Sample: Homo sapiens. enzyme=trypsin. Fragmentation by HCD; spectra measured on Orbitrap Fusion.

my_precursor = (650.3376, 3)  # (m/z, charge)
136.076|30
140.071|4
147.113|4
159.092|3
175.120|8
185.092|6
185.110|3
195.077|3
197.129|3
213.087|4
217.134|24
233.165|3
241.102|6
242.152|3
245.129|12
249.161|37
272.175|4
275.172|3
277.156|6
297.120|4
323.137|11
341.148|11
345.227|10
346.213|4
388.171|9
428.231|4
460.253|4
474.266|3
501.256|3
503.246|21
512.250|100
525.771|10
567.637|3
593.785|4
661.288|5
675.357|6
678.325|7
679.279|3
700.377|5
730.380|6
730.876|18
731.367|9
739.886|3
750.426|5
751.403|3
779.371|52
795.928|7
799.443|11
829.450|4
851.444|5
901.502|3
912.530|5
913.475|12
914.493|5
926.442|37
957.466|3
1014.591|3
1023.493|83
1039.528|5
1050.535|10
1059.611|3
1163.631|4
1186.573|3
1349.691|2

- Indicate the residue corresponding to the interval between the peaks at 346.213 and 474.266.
  A gap of 128.053 fits glutamine (Q), residue mass 128.059.

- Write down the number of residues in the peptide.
  The peptide is 15 residues long.

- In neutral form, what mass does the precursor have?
  1947.991 Da, the result of (m/z minus 1.00728) times 3.

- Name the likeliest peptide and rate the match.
  ETQLQWLHYYLQAQK
Posterior probability: 99%
Close rivals: n/a

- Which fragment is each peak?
  m/z 136.076: immonium Y
m/z 147.113: y1
m/z 159.092: immonium W
m/z 213.087: b2-H2O
m/z 275.172: y2
m/z 341.148: b3-H2O
m/z 346.213: y3
m/z 428.231: internal LQW
m/z 474.266: y4
m/z 525.771: y8++
m/z 675.357: y10++
m/z 730.876: y11-NH3++
m/z 750.426: y6
m/z 795.928: y12++
m/z 851.444: y13-NH3++
m/z 913.475: y7
m/z 1050.535: y8
m/z 1163.631: y9
m/z 1349.691: y10